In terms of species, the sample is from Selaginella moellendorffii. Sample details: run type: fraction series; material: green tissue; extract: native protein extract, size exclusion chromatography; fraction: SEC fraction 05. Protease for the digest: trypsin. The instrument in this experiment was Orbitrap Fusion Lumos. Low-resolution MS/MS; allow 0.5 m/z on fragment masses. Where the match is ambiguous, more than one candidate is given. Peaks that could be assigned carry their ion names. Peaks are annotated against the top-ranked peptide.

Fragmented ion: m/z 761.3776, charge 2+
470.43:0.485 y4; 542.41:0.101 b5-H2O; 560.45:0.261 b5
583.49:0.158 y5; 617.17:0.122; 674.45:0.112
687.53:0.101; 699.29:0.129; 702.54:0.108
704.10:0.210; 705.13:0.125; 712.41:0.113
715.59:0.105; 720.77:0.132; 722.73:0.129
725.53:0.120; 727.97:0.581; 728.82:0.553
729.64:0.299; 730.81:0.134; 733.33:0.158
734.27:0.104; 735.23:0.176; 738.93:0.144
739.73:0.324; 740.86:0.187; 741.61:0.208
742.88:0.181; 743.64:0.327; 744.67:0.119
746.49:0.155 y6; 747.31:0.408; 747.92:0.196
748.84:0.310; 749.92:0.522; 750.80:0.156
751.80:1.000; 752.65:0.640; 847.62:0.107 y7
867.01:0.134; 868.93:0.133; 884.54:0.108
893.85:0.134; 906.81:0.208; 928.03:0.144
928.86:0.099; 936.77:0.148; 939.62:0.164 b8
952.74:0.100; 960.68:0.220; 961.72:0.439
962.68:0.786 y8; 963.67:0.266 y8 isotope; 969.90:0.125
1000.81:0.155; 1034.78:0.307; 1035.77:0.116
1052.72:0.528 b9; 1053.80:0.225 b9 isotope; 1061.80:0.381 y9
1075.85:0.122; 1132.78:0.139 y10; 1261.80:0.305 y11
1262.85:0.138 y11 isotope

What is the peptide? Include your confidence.
LM[Oxidation]EAVDTYIPEPK - firm

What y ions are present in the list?
y4, y5, y6, y7, y8, y9, y10 and y11.

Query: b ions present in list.
b5, b8 and b9.